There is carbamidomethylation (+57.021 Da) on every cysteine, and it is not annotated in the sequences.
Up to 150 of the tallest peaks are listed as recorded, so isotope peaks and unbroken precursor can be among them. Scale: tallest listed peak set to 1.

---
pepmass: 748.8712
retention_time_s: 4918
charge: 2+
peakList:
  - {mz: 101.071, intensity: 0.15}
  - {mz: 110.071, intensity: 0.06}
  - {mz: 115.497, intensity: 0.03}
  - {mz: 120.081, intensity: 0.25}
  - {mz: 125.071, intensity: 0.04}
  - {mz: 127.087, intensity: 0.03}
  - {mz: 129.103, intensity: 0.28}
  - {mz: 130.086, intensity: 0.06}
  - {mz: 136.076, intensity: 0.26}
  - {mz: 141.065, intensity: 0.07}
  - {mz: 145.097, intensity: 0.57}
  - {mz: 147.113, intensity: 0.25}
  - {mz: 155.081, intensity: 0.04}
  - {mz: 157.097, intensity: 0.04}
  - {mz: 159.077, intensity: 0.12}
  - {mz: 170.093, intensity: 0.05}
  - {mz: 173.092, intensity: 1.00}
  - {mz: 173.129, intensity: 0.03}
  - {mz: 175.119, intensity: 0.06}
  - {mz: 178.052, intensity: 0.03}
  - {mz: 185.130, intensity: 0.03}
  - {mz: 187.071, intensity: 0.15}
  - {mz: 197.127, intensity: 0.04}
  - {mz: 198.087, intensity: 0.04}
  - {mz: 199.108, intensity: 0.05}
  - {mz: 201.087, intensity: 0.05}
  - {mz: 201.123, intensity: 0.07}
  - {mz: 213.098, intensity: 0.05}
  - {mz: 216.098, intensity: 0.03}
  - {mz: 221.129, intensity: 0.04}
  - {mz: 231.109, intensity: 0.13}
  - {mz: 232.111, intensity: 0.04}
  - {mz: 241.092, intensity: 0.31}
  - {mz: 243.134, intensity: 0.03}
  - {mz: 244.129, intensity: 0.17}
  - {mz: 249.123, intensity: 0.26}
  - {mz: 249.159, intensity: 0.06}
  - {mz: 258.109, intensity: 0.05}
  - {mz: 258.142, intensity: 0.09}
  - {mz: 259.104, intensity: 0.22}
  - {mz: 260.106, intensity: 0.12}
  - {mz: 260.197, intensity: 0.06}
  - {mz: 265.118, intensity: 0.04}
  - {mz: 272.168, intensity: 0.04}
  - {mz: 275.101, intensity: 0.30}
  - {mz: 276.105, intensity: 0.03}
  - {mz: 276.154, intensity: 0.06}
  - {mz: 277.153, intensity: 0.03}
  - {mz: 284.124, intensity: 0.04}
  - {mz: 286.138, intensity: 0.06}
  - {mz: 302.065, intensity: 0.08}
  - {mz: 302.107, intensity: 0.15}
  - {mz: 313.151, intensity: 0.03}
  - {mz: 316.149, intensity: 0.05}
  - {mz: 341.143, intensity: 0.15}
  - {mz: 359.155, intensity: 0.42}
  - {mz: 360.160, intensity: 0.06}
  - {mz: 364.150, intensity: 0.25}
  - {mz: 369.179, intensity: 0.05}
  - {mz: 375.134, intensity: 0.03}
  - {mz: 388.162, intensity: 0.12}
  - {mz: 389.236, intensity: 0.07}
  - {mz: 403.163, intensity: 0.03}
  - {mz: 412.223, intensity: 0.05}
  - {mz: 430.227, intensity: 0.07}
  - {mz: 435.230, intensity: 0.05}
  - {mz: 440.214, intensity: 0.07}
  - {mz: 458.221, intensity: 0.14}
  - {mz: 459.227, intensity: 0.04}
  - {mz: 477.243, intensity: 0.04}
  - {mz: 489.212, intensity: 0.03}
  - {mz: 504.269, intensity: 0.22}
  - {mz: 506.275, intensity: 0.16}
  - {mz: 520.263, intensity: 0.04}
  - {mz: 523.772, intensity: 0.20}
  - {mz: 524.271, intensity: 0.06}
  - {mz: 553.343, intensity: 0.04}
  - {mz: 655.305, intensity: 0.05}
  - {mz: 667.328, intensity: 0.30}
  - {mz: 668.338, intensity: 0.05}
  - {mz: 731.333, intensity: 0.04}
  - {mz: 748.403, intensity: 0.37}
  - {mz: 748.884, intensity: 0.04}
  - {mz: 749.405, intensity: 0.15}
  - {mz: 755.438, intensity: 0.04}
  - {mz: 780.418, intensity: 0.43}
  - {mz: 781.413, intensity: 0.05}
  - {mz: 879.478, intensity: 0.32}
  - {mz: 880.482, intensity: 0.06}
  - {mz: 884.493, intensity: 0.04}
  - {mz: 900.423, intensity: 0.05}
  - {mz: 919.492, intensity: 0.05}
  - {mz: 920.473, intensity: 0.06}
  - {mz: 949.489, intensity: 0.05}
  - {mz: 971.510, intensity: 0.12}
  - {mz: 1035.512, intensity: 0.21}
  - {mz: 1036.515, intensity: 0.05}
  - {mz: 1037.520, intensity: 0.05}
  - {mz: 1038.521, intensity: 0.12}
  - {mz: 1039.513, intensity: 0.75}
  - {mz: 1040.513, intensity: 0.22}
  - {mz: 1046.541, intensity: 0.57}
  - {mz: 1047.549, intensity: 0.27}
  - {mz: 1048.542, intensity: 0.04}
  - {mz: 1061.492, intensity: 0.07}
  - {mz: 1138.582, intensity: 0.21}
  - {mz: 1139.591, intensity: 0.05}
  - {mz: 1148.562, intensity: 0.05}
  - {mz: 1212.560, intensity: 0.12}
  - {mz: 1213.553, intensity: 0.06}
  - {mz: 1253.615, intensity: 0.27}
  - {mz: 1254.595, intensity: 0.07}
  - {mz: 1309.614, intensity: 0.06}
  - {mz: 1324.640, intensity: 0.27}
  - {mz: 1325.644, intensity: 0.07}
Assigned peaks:
| m/z | ion |
|---|---|
| 147.113 | y1 |
| 276.154 | y2 |
| 389.236 | y3 |
| 504.269 | y4 |
| 667.328 | y5 |
| 780.418 | y6 |
| 879.478 | y7 |
| 1039.513 | y8 |
| 520.263 | y8++ |
| 1138.582 | y9 |
| 1253.615 | y10 |
| 1324.640 | y11 |
| 173.092 | b2 |
| 244.129 | b3 |
| 359.155 | b4 |
| 458.221 | b5 |
| 129.103 | y1-H2O |
| 130.086 | y1-NH3 |
| 258.142 | y2-H2O |
| 155.081 | b2-H2O |
| 341.143 | b4-H2O |
| 440.214 | b5-H2O |
| 145.097 | a2 |
| 430.227 | a5 |
| 159.077 | internal AD-CO |
| 187.071 | internal AD |
| 232.111 | internal VC-CO |
| 243.134 | internal IE |
| 249.159 | internal LY-CO |
| 258.109 | internal AAD |
| 260.106 | internal VC |
| 277.153 | internal LY |
| 286.138 | internal ADV |
| 375.134 | internal DVC |
| 136.076 | Y immonium |
| 360.160 | b4 isotope |
| 459.227 | b5 isotope |
| 880.482 | y7 isotope |
| 1040.513 | y8 isotope |
| 1139.591 | y9 isotope |
| 1325.644 | y11 isotope |
Proposed sequence: TAADVCVLYDIEK (0.50); alternatively TAADVCVLYDLEK (0.50)
I/L variants: identical fragment masses.
Neutral mass: 1495.728 Da

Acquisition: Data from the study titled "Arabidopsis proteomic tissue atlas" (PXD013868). The sample analysed here came from Arabidopsis thaliana. Conditions of this sample: strain: Columbia-0; genotype: wild type. Digested with trypsin. Instrument: Q Exactive HF; fragmentation: HCD.